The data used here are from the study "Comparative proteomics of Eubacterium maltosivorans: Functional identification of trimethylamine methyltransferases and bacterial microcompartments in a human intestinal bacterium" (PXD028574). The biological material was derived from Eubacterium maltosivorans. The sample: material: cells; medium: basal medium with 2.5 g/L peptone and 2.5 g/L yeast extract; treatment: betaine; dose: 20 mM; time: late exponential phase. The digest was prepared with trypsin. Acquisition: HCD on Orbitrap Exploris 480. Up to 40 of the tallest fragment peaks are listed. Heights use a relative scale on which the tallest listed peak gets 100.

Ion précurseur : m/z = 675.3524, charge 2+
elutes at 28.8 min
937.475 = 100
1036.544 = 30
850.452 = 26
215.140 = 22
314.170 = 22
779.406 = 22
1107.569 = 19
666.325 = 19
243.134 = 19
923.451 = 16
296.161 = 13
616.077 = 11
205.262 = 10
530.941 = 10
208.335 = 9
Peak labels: a2 215.14, b2 243.13, b3-H2O 296.16, b3 314.17, y5 666.33, y6 779.41, y7 850.45, y8 937.48, y9 1036.54, y10 1107.57
Possible peptides:
  ELAVSAIETFNR, highly likely
Molecular formula: C59H96N16O20 | Theoretical neutral mass: 1348.6987 Da | Error: -6.2 ppm | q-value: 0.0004 | From protein: Transaldolase (CPZ25_011185, A0A4P9C8K8) | Protein's organism: Eubacterium maltosivorans | Precursor neutral mass: 1348.690 Da